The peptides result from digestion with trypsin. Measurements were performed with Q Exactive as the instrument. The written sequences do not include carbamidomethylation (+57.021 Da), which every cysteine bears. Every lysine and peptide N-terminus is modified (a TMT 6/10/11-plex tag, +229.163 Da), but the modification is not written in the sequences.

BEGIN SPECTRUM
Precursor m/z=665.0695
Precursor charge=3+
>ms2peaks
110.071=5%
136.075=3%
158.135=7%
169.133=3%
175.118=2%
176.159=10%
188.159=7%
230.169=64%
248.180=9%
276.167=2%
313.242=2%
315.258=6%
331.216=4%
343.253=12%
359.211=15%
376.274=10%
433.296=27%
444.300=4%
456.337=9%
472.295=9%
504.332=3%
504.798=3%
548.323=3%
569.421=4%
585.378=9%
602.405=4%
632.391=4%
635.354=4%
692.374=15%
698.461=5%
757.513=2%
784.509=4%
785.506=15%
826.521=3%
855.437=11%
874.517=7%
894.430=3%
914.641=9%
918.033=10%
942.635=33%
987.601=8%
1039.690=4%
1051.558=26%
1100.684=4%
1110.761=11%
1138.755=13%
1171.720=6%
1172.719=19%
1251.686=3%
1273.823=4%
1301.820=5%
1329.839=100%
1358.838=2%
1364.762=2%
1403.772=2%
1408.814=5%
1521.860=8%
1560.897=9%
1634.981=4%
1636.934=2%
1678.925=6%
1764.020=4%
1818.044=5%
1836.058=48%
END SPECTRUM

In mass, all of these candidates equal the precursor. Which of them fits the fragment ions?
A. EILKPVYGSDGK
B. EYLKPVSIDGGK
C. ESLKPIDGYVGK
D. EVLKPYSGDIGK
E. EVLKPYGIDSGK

A

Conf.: 99%
Identified fragments:
ion	m/z
immonium Y	136.08
tag ion	230.17
a(1)	331.22
b(1)	359.21
y(1)	376.27
y(2)	433.30
a(2)	444.30
b(2)	472.30
y(3)	548.32
b(3)	585.38
y(4)	635.35
y(5)	692.37
y(6)	855.44
a(4)	914.64
b(4)	942.64
b(5)	1039.69
y(8)	1051.56
a(6)	1110.76
b(6)	1138.76
a(7)	1273.82
b(7)	1301.82
b(8)	1358.84
y(9)	1408.81
b(10)	1560.90
y(11)	1634.98